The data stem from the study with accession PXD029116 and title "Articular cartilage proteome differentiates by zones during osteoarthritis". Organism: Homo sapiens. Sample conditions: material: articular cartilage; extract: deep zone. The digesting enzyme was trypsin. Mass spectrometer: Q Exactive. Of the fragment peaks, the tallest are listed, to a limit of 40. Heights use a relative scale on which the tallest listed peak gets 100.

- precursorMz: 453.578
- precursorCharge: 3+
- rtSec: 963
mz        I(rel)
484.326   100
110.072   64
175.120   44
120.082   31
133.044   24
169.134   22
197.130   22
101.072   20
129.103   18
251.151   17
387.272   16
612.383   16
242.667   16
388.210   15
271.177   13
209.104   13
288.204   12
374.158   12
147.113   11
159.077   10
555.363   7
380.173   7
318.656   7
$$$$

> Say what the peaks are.
101.07,imm. Q
110.07,imm. H
133.04,imm. C(cam)
169.13,int PV-CO
175.12,y1
197.13,int PV
209.10,int HA
242.67,y4^2
251.15,b2
271.18,y2-NH3
288.20,y2
387.27,y3
388.21,b3
484.33,y4
555.36,y5
612.38,y6

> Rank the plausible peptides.
LHHAC[+57.0215]QGAPVLR 0.99

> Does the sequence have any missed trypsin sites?
Zero.

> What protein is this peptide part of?
Fibroblast growth factor-binding protein 2 (FGFBP2, Q9BYJ0), residues 102 to 113.

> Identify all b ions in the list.
b2 and b3.